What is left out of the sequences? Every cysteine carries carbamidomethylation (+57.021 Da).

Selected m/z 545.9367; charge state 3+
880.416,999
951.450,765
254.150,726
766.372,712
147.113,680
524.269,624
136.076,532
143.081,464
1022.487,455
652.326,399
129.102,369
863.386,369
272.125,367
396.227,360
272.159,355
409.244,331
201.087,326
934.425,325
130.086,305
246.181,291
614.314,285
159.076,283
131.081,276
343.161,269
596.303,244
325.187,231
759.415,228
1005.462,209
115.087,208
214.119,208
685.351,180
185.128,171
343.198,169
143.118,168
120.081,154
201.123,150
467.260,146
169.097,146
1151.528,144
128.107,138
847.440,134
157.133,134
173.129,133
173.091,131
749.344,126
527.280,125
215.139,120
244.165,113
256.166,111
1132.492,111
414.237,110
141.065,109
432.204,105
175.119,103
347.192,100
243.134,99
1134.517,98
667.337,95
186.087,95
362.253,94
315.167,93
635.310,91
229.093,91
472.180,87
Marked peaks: 147.113 -> y1; 246.181 -> y2; 409.244 -> y3; 524.269 -> y4; 652.326 -> y5; 766.372 -> y6; 880.416 -> y7; 951.450 -> y8; 1022.487 -> y9; 1151.528 -> y10; 159.076 -> b2; 272.159 -> b3; 343.198 -> b4; 414.237 -> b5; 614.314 -> b7; 685.351 -> b8; 129.102 -> y1-18; 130.086 -> y1-17; 749.344 -> y6-17; 863.386 -> y7-17; 934.425 -> y8-17; 1005.462 -> y9-17; 141.065 -> b2-18; 254.150 -> b3-18; 325.187 -> b4-18; 396.227 -> b5-18; 467.260 -> b6-18; 596.303 -> b7-18; 667.337 -> b8-18; 131.081 -> a2; 244.165 -> a3; 115.087 -> AA-28 internal; 143.081 -> AA internal; 157.133 -> LA-28 internal; 173.091 -> AE-28 internal; 173.129 -> SL-28 internal; 185.128 -> LA internal; 186.087 -> AN internal; 201.087 -> AE internal; 201.123 -> SL internal; 214.119 -> AAA internal; 229.093 -> NN internal; 256.166 -> LAA internal; 272.125 -> AAE internal; 343.161 -> AAAE internal; 472.180 -> NNQD internal; 136.076 -> Imm-Y
Peptide call: ASLAAAEAANNQDYVK
Reliability: 99%
Modifications: none; Error: -1.1 ppm; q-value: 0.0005; Residues the ladder does not order: A1-S2

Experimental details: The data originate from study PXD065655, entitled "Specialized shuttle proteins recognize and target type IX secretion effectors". Derived from Flavobacterium johnsoniae. Conditions of this sample: strain: CJ1827 (streptomycin-resistant derivative of ATCC 17061); material: cell lysate; medium: Casitone Yeast Extract (CYE); extract: anti-GFP co-immunoprecipitation after DSSO cross-linking. The enzyme used for digestion was trypsin. The mass spectrometer was Q Exactive Plus. Peaks come from MaxQuant's processed lists, in which most multiply charged fragments are given as 1+.